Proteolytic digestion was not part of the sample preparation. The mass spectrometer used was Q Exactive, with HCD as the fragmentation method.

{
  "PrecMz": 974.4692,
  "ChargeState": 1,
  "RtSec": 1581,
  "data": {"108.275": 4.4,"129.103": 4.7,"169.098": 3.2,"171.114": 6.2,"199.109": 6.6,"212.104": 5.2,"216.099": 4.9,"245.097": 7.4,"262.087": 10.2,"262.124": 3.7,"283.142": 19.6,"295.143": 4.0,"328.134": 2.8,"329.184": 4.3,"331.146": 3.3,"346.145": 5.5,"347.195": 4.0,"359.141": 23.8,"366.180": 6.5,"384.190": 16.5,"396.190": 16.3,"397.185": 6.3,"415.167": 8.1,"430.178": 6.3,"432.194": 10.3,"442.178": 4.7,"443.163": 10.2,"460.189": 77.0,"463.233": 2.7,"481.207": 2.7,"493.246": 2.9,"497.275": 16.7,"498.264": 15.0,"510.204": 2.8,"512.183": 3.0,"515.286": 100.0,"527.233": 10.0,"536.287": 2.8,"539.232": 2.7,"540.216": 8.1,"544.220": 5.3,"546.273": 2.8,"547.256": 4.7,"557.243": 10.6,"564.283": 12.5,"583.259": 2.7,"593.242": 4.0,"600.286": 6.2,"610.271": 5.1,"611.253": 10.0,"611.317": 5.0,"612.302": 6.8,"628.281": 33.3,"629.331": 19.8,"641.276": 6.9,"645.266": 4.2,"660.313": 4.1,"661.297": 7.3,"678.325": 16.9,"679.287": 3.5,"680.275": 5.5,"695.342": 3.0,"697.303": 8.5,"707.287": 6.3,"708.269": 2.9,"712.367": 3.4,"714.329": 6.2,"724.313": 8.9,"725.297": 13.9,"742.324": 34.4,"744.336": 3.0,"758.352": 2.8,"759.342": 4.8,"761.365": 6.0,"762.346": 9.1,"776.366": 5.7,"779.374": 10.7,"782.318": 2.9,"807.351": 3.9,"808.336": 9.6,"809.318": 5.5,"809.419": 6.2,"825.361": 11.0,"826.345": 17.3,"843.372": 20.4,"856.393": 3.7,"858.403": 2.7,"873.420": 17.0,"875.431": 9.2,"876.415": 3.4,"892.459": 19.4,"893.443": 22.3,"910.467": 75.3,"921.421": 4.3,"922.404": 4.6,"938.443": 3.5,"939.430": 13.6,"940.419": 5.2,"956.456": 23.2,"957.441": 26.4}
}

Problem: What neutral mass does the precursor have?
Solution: First m/z − 1.00728, then × 1: 973.462 Da.

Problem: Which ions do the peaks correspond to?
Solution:
y3 +NTI 347.195
y5 +PA 515.286
y6 +N 629.331
y7 +M(ox) 776.366
y8 +P 873.420
b2 +TP 199.109
b3 +M(ox) 346.145
b4 +N 460.189
b5 +P 557.243
b6 +A 628.281
b7 +N 742.324
b8 +T 843.372
y3-H2O 329.184
y5-H2O 497.275
y5-NH3 498.264
y6-H2O 611.317
y6-NH3 612.302
y7-CH4SO 712.367
y7-H2O 758.352
y7-NH3 759.342
y8-CH4SO 809.419
y8-NH3 856.393
b4-CH4SO 396.190
b4-H2O 442.178
b4-NH3 443.163
b5-CH4SO 493.246
b5-H2O 539.232
b5-NH3 540.216
b6-CH4SO 564.283
b6-H2O 610.271
b6-NH3 611.253
b7-CH4SO 678.325
b7-H2O 724.313
b7-NH3 725.297
b8-CH4SO 779.374
b8-H2O 825.361
b8-NH3 826.345
a2 171.114
a4 432.194
a6 600.286
a7 714.329
prec-CH4SO 910.467
prec-H2O 956.456
prec-NH3 957.441
int. PA 169.098
int. NP 212.104
int. NT 216.099
int. PM(ox) 245.097
int. M(ox)N 262.087
int. NPA 283.142
int. PM(ox)N 359.141
int. PANT 384.190
int. NPAN 397.185
int. M(ox)NPA 430.178
int. PM(ox)NPA 527.233
int. PM(ox)NPAN 641.276

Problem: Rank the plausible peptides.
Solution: TPM(ox)NPANTI 0.99

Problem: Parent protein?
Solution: RNA polymerase II elongation factor ELL2 (ELL2, O00472), residues 184 to 192.